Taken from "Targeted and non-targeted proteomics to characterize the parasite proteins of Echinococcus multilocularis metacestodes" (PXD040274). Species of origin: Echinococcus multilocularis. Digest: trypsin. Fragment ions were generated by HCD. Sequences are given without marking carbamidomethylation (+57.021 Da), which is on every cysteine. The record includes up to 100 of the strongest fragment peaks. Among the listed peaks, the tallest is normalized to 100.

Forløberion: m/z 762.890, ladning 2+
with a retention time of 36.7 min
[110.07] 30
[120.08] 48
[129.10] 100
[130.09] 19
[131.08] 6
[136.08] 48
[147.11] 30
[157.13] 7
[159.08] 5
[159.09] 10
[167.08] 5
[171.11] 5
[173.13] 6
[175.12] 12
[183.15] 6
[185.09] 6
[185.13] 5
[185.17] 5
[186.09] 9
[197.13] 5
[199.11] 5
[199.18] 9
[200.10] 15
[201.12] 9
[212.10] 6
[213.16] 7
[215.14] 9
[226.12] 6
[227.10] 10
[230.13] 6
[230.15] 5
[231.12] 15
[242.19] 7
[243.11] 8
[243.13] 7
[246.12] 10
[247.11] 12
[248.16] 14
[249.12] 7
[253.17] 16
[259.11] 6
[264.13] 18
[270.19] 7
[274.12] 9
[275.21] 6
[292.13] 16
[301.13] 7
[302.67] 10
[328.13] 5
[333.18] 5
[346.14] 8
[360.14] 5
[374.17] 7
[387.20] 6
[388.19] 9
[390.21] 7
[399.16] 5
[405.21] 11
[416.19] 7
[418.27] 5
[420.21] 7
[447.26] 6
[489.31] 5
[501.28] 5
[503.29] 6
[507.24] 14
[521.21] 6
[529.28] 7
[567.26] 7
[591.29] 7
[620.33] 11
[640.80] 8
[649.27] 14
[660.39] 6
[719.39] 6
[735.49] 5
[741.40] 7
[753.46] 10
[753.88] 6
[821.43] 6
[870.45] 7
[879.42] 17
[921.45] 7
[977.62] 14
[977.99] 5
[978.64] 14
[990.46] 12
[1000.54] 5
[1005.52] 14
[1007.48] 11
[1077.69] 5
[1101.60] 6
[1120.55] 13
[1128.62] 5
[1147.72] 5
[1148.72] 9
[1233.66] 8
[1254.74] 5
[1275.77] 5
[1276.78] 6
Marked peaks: 129.10 (y1-H2O) | 130.09 (y1-NH3) | 136.08 (imm(Y)) | 147.11 (y1) | 264.13 (a2) | 274.12 (b2-H2O) | 292.13 (b2) | 333.18 (y3) | 387.20 (b3-H2O) | 388.19 (b3-NH3) | 405.21 (b3) | 420.21 (y4) | 501.28 (b4-NH3) | 507.24 (y5) | 620.33 (y6) | 719.39 (y7) | 753.88 (p-H2O++) | 879.42 (y8) | 990.46 (y9-NH3) | 1000.54 (b8-H2O) | 1007.48 (y9) | 1120.55 (y10) | 1233.66 (y11)
Match: QYLLQCVLSSGEK
Reliability: almost certain
PTMs: only the fixed ones; Elemental formula: C66H109N17O22S; Theoretical neutral mass: 1523.7654 Da; Matched intensity: 37%; Bonds covered: 10 of 12; Protein: Aspartate--tRNA ligase, cytoplasmic (EmuJ_000777100, A0A068YAA8); Neutral mass: 1523.765 Da